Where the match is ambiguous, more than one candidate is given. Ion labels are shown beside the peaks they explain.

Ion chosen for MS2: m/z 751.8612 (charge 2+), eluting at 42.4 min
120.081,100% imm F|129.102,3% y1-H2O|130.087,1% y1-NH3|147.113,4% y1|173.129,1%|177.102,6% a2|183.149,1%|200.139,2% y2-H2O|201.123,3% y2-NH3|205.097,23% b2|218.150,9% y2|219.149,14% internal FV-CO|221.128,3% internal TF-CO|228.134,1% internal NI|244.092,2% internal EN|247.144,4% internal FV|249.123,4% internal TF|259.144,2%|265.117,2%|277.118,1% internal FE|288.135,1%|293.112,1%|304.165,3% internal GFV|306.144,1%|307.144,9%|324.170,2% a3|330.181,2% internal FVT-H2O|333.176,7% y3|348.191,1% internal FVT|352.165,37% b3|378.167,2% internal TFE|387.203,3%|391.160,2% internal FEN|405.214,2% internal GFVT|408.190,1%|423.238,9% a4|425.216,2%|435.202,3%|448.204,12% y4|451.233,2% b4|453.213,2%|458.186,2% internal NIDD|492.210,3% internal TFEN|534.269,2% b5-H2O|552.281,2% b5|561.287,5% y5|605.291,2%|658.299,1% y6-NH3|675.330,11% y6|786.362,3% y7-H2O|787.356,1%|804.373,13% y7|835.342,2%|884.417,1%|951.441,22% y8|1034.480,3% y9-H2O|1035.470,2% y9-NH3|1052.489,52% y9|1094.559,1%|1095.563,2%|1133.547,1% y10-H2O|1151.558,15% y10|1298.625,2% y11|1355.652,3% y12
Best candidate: FGFVTFENIDDAK
ID confidence: 99%
Alternative assignments: none found
Molecular formula: C70H99N15O22 | Error: -0.7 ppm | Bonds covered: 12 of 12 | Protein: Cold-inducible RNA-binding protein (CIRBP, Q14011) | Protein positions: 49-61 | Residues whose order the peaks leave open: none

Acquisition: This one is from Homo sapiens. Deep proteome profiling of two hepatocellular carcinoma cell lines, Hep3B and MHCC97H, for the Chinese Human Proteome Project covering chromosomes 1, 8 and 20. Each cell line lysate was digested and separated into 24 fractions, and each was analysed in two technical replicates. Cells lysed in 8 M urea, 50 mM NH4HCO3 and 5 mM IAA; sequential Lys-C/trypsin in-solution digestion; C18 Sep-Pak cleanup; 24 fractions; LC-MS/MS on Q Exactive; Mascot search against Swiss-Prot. The peptide ions were fragmented by HCD.